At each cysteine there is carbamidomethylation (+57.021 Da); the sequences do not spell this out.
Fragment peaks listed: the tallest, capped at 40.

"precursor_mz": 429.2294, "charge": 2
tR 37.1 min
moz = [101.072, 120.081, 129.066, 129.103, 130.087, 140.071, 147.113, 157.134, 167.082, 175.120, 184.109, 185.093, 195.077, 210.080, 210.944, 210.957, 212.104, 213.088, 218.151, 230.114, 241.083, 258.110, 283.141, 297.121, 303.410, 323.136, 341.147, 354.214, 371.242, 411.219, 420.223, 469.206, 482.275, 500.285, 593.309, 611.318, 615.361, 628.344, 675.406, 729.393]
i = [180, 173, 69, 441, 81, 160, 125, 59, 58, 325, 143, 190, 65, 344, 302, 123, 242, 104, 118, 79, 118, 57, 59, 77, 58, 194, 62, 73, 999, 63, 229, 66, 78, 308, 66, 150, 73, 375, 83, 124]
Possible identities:
1. QTQEPVR (firm, 99%)
Formula: C35H60N12O13
Calculated monoisotopic mass: 856.4403 Da
Precursor mass error: +4.6 ppm
Bonds covered: 5 of 6
From protein: Probable 2-oxoadipate dehydrogenase complex component E1 homolog (Oadh, Q9VA02)
Position in protein: 96-102
Protein's organism: Drosophila melanogaster
Observed mass: 856.444 Da
Termini: one end was not made by the enzyme
Peak labels: 371.242 [y3], 628.344 [y5], 175.120 [y1], 500.285 [y4], 212.104 [b2-H2O], 420.223 [p-H2O(2+)], 101.072 [a1], 611.318 [y5-NH3], 729.393 [y6], 213.088 [b2-NH3], 230.114 [b2], 482.275 [y4-H2O], 354.214 [y3-NH3], 469.206 [b4-H2O], 341.147 [b3-NH3], 258.110 [internal-QE]

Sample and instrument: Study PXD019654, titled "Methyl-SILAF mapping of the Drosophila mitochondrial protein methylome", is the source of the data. In terms of species, the sample is from Drosophila melanogaster. Peptides were generated by digestion with trypsin. Peptides were fragmented with HCD.